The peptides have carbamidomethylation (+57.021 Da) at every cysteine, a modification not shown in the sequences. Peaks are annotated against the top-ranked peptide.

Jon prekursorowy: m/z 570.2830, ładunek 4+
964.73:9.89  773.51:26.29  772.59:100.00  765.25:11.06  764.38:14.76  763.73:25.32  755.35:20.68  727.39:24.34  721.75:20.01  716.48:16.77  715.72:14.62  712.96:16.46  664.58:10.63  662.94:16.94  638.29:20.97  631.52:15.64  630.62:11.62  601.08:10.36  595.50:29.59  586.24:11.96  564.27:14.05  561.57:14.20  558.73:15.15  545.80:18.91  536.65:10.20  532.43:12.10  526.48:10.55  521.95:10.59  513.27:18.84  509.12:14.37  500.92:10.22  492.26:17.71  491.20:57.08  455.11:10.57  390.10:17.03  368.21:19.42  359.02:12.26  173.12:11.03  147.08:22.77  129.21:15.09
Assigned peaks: y1 +K (147.08), y4 +GGE (390.10), y5 +T (491.20), y6 +F (638.29), y7^2+ +P (368.21), y11^2+ (595.50), y14^2+ +GNA (716.48), b14^2+ (772.59), b17^3+ or y12^2+ (630.62), y5 13C (492.26)
Best hit: VFRIDTDGNAPKDNPFTGGEK
How sure: 0.99
PTMs: none
Chemical formula: C99H152N28O34
Bonds covered: 7 of 20
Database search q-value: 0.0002
Measured neutral mass: 2277.103 Da

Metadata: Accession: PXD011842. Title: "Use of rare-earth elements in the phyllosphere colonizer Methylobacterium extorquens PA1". The sample under study is from Methylorubrum extorquens PA1. Sample details: strain: PA1; material: bacterial cells. The proteins were cleaved with trypsin. Measured on Orbitrap Fusion (HCD). Low-resolution MS/MS; allow 0.5 m/z on fragment masses.